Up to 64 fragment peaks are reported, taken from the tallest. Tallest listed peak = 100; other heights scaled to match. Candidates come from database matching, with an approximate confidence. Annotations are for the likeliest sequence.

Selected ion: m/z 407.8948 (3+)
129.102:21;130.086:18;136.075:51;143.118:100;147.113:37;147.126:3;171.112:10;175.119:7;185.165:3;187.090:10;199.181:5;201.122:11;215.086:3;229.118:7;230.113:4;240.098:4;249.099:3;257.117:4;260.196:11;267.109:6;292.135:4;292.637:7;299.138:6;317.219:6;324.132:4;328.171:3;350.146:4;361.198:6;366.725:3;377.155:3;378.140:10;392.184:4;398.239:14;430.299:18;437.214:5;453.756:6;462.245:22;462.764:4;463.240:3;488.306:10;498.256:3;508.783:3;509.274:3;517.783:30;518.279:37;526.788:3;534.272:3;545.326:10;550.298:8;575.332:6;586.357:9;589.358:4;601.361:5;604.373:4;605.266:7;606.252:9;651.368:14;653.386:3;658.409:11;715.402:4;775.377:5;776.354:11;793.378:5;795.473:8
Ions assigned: 175.119 (y1), 361.198 (y2), 462.245 (y3), 575.332 (y4), 498.256 (y8++), 550.298 (b5), 199.181 (a2)
Suggested sequence: LIHEGPLTWR (prob. 90%)
Formula: C57H88N16O14 | Monoisotopic mass: 1220.6666 Da | Precursor error: -3.3 ppm | Explained intensity: 9% | Precursor neutral mass: 1220.663 Da | Residues the ladder does not order: H3-G5

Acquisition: The sample derives from Cricetulus griseus. Sample details: strain: CHO-K1 (monoclonal antibody producing); material: cells; medium: SFM-II; treatment: 37 °C (no shift). Protease for the digest: trypsin. The instrument in this experiment was Orbitrap Eclipse; ions were fragmented by HCD.